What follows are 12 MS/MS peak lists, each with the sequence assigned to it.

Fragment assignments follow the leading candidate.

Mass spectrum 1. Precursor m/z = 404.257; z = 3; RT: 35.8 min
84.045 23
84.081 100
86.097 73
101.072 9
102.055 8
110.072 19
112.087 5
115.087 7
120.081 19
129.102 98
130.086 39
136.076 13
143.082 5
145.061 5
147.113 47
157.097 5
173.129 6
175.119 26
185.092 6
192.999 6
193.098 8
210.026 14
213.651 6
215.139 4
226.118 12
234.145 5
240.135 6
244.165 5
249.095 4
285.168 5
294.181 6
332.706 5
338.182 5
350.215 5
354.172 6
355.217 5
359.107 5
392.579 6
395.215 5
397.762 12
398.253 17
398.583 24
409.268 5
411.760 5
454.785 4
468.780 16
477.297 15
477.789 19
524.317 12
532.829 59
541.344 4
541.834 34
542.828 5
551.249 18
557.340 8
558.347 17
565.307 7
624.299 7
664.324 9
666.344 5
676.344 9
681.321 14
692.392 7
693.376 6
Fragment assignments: 147.113 -> y1+ +K; 213.651 -> b3++ +RIR; 355.217 -> b5++ +PW; 411.760 -> b6++ +I; 468.780 -> b7++ +N; 532.829 -> b8++ +K; 129.102 -> y1-H2O+; 130.086 -> y1-NH3+; 409.268 -> b3-NH3+; 524.317 -> b8-NH3++; 398.253 -> precursor-H2O+++; 398.583 -> precursor-NH3+++; 84.081 -> imm. K-NH3; 86.097 -> imm. L/I; 112.087 -> imm. R-NH3
Match: RIRPWINKK (probable, 95%)
Mods: none
Explained intensity: 52%
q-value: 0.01
Species: Homo sapiens

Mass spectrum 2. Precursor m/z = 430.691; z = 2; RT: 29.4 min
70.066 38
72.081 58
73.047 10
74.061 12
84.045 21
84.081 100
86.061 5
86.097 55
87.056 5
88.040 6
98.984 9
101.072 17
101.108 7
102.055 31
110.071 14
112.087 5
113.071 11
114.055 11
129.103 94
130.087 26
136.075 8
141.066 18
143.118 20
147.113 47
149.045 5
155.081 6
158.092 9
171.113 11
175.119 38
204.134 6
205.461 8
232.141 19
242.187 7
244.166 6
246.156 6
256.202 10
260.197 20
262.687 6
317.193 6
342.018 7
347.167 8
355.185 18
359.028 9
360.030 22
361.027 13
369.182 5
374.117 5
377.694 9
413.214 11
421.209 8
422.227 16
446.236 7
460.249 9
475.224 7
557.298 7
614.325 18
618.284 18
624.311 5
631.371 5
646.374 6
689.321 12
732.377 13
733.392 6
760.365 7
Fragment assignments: 175.119 -> y1+ +R; 246.156 -> y2+ +A; 317.193 -> y3+ +A; 446.236 -> y4+ +E; 618.284 -> y6+ +GD; 114.055 -> b1+ +[Acetyl]-A; 158.092 -> y1-NH3+; 86.061 -> a1+; 84.045 -> imm. E-H2O; 88.040 -> imm. D; 102.055 -> imm. E; 112.087 -> imm. R-NH3
Match: [Acetyl]-AEGDEAAR (probable, 90%)
Mods: acetylation on the N-terminus
Explained intensity: 16%
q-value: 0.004
Species: Homo sapiens

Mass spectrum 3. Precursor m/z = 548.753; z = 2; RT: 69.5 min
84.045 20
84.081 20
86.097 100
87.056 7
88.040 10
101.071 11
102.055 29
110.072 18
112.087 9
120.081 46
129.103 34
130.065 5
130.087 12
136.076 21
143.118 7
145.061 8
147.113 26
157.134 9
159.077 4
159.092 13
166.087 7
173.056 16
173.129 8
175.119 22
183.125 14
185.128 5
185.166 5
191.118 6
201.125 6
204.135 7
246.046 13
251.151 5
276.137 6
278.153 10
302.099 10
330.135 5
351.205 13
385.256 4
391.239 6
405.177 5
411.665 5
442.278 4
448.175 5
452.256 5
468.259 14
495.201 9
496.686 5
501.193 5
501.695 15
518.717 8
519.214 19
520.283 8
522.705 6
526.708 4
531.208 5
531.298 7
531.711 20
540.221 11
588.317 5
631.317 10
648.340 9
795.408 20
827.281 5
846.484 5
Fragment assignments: 147.113 -> y1+ +K; 278.153 -> y2+ +M; 391.239 -> y3+ +L; 520.283 -> y4+ +E; 648.340 -> y5+ +Q; 795.408 -> y6+ +F; 173.056 -> b2+ +DG; 302.099 -> b3+ +E; 129.103 -> y1-H2O+; 130.087 -> y1-NH3+; 631.317 -> y5-NH3+; 88.040 -> a1+; 145.061 -> a2+; 405.177 -> int EFQ; 84.045 -> imm. E-H2O; 84.081 -> imm. K-NH3; 86.097 -> imm. L/I; 101.071 -> imm. Q; 102.055 -> imm. E; 120.081 -> imm. F
Match: DGEFQELMK (confident, 99%)
Mods: none
Explained intensity: 52%
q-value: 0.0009
Species: Homo sapiens

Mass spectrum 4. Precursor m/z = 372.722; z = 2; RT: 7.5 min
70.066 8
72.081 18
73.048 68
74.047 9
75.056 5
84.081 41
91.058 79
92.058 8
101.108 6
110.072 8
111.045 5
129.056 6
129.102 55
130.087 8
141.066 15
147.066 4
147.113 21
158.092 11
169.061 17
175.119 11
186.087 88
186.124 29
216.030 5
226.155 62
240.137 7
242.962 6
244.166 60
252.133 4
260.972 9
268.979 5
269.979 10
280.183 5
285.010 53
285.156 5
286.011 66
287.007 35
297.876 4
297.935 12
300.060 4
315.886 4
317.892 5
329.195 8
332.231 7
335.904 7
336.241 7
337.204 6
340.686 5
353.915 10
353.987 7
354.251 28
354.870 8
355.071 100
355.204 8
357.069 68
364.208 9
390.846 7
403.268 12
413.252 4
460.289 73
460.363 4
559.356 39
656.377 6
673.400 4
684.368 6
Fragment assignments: 147.113 -> y1+ +K; 332.231 -> y3+ +GK; 403.268 -> y4+ +A; 460.289 -> y5+ +G; 559.356 -> y6+ +V; 280.183 -> y6++; 673.400 -> y7+ +N; 337.204 -> y7++; 186.087 -> b2+ +AN; 285.156 -> b3+ +V; 129.102 -> y1-H2O+; 130.087 -> y1-NH3+; 656.377 -> y7-NH3+; 169.061 -> b2-NH3+; 158.092 -> a2+; 364.208 -> precursor-NH3++; 72.081 -> imm. V; 84.081 -> imm. K-NH3; 101.108 -> imm. K
Match: ANVGAGKK (confident, 99%)
Mods: none
Explained intensity: 33%
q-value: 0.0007
Species: Homo sapiens

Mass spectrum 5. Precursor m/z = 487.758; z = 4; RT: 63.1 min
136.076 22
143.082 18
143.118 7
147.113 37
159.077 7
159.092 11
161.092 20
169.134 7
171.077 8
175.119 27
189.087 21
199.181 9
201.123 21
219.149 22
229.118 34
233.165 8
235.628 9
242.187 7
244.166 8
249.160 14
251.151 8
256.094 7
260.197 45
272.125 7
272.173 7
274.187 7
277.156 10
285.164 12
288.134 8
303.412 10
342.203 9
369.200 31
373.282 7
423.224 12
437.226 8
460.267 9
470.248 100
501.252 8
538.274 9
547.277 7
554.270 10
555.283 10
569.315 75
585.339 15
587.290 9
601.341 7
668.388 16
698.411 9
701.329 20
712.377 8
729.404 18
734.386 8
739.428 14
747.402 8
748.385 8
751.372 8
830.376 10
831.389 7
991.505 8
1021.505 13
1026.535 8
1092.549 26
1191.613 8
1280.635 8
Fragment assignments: 175.119 -> y1+ +R; 369.200 -> y3+ +GH; 470.248 -> y4+ +T; 235.628 -> y4++; 569.315 -> y5+ +V; 285.164 -> y5++; 668.388 -> y6+ +V; 739.428 -> y7+ +A; 1026.535 -> y10+ +TGE; 189.087 -> b2+ +ST; 1280.635 -> b12+; 171.077 -> b2-H2O+; 272.125 -> b3-H2O+; 161.092 -> a2+; 538.274 -> int TWLH; 555.283 -> int PVTGEA; 159.092 -> imm. W
Match: STTWLHPVTGEAVVTGHR (probable, 90%)
Mods: none
Explained intensity: 40%
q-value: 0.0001
Species: Homo sapiens

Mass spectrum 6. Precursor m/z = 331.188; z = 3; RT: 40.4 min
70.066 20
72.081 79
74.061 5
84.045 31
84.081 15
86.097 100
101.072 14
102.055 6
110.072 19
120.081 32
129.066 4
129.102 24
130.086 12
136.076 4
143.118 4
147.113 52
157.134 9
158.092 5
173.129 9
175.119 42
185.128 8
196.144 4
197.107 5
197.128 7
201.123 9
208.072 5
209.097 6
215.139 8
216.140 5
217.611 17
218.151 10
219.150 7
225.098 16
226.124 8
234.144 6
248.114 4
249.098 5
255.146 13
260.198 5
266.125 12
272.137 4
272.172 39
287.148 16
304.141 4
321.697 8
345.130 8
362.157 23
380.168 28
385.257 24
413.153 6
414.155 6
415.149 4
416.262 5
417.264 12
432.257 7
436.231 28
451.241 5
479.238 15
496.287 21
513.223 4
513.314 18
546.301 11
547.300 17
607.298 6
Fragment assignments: 175.119 -> y1+ +R; 272.172 -> y2+ +P; 385.257 -> y3+ +L; 513.314 -> y4+ +Q; 266.125 -> b2+ +HQ; 380.168 -> b3+ +N; 479.238 -> b4+ +V; 607.298 -> b5+ +Q; 158.092 -> y1-NH3+; 255.146 -> y2-NH3+; 496.287 -> y4-NH3+; 248.114 -> b2-H2O+; 249.098 -> b2-NH3+; 362.157 -> b3-H2O+; 451.241 -> a4+; 70.066 -> imm. P; 72.081 -> imm. V; 84.045 -> imm. Q-NH3; 86.097 -> imm. L/I; 101.072 -> imm. Q; 110.072 -> imm. H
Match: HQNVQLPR (confident, 99%)
Mods: none
Explained intensity: 54%
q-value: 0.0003
Species: Homo sapiens

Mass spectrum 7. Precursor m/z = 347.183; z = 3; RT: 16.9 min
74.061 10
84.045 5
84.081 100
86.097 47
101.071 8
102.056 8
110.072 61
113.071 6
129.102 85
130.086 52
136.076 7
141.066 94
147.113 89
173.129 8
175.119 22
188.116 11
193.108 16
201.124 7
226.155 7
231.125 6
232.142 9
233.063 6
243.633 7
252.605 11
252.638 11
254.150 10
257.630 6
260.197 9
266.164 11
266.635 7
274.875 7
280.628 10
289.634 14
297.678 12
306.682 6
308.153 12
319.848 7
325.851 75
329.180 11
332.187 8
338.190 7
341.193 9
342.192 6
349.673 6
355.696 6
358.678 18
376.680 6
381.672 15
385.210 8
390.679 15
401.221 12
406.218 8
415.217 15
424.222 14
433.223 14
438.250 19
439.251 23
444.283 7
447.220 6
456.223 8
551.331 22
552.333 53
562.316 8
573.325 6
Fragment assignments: 147.113 -> y1+ +K; 74.061 -> y1++; 260.197 -> y2+ +L; 266.164 -> b2+ +HK; 266.635 -> b4++ +HE; 390.679 -> b6++ +M[Oxidation]T; 447.220 -> b7++ +L; 129.102 -> y1-H2O+; 130.086 -> y1-NH3+; 444.283 -> y4-CH4SO+; 573.325 -> y5-CH4SO+; 385.210 -> b3-H2O+; 193.108 -> b3-H2O++; 257.630 -> b4-H2O++; 381.672 -> b6-H2O++; 325.851 -> precursor-CH4SO+++; 84.045 -> imm. E-H2O; 84.081 -> imm. K-NH3; 86.097 -> imm. L/I; 102.056 -> imm. E; 110.072 -> imm. H
Match: HKHEM[Oxidation]TLK (confident, 98%)
Mods: oxidation on M5
Explained intensity: 53%
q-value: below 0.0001

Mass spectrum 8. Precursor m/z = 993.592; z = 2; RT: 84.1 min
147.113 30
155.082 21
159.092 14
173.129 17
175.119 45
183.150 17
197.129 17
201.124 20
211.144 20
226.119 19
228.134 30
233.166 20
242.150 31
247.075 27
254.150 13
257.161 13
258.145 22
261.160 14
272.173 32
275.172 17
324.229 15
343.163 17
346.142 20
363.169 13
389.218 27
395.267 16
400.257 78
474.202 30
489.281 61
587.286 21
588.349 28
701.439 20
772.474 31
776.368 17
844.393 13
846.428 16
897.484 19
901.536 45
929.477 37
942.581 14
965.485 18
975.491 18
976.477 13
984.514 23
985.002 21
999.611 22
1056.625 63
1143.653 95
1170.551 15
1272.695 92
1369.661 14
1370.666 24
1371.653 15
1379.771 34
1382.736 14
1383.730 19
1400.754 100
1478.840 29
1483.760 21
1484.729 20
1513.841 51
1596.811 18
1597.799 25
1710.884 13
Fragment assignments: 147.113 -> y1+ +K; 897.484 -> y8+; 1379.771 -> y13+; 1478.840 -> y14+ +V; 901.536 -> y17++ +PLI; 395.267 -> b4+; 258.145 -> y2-H2O+
Match: ALPLIVGAQLIHADKLGEK (probable, 90%)
Mods: none
Explained intensity: 11%
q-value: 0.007
Species: Homo sapiens

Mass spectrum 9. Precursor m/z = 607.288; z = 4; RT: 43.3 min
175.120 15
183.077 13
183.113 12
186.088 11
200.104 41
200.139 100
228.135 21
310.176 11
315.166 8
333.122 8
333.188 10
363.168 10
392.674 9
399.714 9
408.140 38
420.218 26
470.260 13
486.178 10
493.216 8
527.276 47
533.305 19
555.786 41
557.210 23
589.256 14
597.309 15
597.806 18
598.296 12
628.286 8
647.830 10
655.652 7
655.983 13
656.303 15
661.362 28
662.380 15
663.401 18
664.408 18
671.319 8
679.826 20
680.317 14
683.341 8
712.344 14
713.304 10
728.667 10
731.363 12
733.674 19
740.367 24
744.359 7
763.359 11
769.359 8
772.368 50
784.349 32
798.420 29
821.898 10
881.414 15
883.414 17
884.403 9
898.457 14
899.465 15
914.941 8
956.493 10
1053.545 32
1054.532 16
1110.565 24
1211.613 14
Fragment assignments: 175.120 -> y1+ +R; 333.188 -> y3+ +SA; 420.218 -> y4+ +S; 533.305 -> y5+ +L; 661.362 -> y6+ +Q; 798.420 -> y7+ +H; 399.714 -> y7++; 899.465 -> y8+ +T; 956.493 -> y9+ +G; 1053.545 -> y10+ +P; 527.276 -> y10++; 1110.565 -> y11+ +G; 555.786 -> y11++; 1211.613 -> y12+ +T; 679.826 -> y13++ +M[Oxidation]; 772.368 -> y16++ +GGA; 821.898 -> y17++ +V; 655.652 -> y20+++ +HNA; 733.674 -> y22+++ +SM[Oxidation]; 228.135 -> b2+ +NI; 315.166 -> b3+ +S; 713.304 -> b6+ +M[Oxidation]HN; 784.349 -> b7+ +A; 392.674 -> b7++; 883.414 -> b8+ +V; 589.256 -> b18+++; 597.309 -> y12-H2O++; 647.830 -> y13-CH4SO++; 671.319 -> y13-NH3++; 740.367 -> y16-CH4SO++; 763.359 -> y16-H2O++; 200.139 -> a2+; 186.088 -> int NA; 333.122 -> int GGAM[Oxidation]; 486.178 -> int SM[Oxidation]HN; 597.806 -> y12-H2O++ isotope; 655.983 -> y20+++ isotope
Match: NISM[Oxidation]HNAVGGAM[Oxidation]TGPGTHQLSSAR (confident, 99%)
Mods: oxidation on M4 and oxidation on M12
Explained intensity: 66%
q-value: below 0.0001
Species: Homo sapiens

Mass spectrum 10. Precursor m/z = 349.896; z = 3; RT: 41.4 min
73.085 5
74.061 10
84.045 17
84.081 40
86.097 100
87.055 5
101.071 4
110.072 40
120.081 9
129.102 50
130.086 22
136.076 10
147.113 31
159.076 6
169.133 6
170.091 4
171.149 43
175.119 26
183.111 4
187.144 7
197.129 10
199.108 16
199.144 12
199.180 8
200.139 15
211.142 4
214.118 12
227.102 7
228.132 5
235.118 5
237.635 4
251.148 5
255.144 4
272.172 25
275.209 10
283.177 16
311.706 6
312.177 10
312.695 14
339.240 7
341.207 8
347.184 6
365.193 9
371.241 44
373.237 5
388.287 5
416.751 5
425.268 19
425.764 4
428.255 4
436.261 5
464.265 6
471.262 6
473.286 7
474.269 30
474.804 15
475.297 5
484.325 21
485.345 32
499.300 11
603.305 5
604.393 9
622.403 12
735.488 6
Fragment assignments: 147.113 -> y1+ +K; 74.061 -> y1++; 275.209 -> y2+ +K; 388.287 -> y3+ +L; 485.345 -> y4+ +P; 622.403 -> y5+ +H; 311.706 -> y5++; 735.488 -> y6+ +L; 425.268 -> y7++ +N; 474.804 -> y8++ +V; 199.144 -> b2+ +VV; 129.102 -> y1-H2O+; 130.086 -> y1-NH3+; 416.751 -> y7-NH3++; 171.149 -> a2+; 211.142 -> int PL; 214.118 -> int VN; 235.118 -> int HP; 251.148 -> int LH; 339.240 -> int PLK; 365.193 -> int NLH; 464.265 -> int VNLH; 84.081 -> imm. K-NH3; 86.097 -> imm. L/I; 87.055 -> imm. N; 110.072 -> imm. H
Match: VVNLHPLKK (confident, 99%)
Mods: none
Explained intensity: 56%
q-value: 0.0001
Species: Homo sapiens

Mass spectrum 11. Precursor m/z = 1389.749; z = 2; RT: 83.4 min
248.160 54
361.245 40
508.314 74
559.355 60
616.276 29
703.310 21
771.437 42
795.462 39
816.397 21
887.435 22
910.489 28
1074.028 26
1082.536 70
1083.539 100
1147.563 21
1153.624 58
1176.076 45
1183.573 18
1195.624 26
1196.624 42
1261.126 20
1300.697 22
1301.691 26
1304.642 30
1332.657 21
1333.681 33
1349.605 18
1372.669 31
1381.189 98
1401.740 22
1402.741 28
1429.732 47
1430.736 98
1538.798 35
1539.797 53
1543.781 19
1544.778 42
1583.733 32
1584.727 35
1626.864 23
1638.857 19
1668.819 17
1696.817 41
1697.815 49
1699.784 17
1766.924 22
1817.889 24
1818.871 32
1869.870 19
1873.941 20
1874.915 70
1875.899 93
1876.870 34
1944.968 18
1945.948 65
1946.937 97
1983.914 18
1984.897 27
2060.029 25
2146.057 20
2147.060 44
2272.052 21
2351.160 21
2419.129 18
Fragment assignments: 559.355 -> y5+; 771.437 -> y7+ +PD; 1153.624 -> y11+; 1300.697 -> y12+ +F; 1401.740 -> y13+ +T; 1538.798 -> y14+ +H; 1195.624 -> b23++; 1301.691 -> y12+ isotope; 1402.741 -> y13+ isotope; 1539.797 -> y14+ isotope
Match: LVTAVSNNTIQVHTFPEGVPDGILTR (probable, 90%)
Mods: none
Explained intensity: 16%
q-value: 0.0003
Species: Homo sapiens

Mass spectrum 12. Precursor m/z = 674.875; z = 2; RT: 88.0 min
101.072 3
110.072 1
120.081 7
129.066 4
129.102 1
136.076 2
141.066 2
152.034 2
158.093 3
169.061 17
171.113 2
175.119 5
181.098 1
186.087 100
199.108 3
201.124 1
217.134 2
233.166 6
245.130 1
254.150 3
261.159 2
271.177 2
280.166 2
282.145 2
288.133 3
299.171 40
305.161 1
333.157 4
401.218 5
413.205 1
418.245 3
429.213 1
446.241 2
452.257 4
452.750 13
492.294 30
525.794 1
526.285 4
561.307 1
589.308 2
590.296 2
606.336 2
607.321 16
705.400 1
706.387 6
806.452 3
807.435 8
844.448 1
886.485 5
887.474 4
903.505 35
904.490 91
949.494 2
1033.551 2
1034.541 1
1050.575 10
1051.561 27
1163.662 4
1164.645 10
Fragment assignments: 175.119 -> y1+ +R; 492.294 -> y4+ +GLF; 606.336 -> y5+ +N; 705.400 -> y6+ +V; 806.452 -> y7+ +T; 903.505 -> y8+ +P; 452.257 -> y8++; 1050.575 -> y9+ +F; 525.794 -> y9++; 1163.662 -> y10+ +I; 186.087 -> b2+ +GQ; 299.171 -> b3+ +I; 446.241 -> b4+ +F; 305.161 -> y2-NH3+; 418.245 -> y3-NH3+; 589.308 -> y5-NH3+; 886.485 -> y8-NH3+; 1033.551 -> y9-NH3+; 169.061 -> b2-NH3+; 282.145 -> b3-NH3+; 429.213 -> b4-NH3+; 158.093 -> a2+; 271.177 -> a3+; 171.113 -> int GL; 181.098 -> int PT-H2O; 199.108 -> int PT; 201.124 -> int TV; 217.134 -> int FP-CO; 233.166 -> int IF-CO; 245.130 -> int FP; 261.159 -> int IF; 101.072 -> imm. Q; 120.081 -> imm. F
Match: GQIFPTVNGLFR (confident, 99%)
Mods: none
Explained intensity: 58%
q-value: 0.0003
Species: Homo sapiens

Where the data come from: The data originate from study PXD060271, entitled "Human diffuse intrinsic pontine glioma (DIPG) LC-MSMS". This one is from Homo sapiens. The study examines how H3.3K27M oncohistones drive CREB5/ID1 expression to sustain stem-like states in diffuse intrinsic pontine glioma (DIPG) cells, and how CREB5 works with the chromatin remodeler BRG1. This dataset is an anti-Flag immunoprecipitation mass spectrometry experiment in DIPG cells, comparing a Flag-tagged bait with an empty vector control. Conditions of this sample: material: cells; extract: anti-Flag immunoprecipitation. The peptides result from digestion with trypsin. Fragmentation by HCD; spectra measured on Q Exactive HF.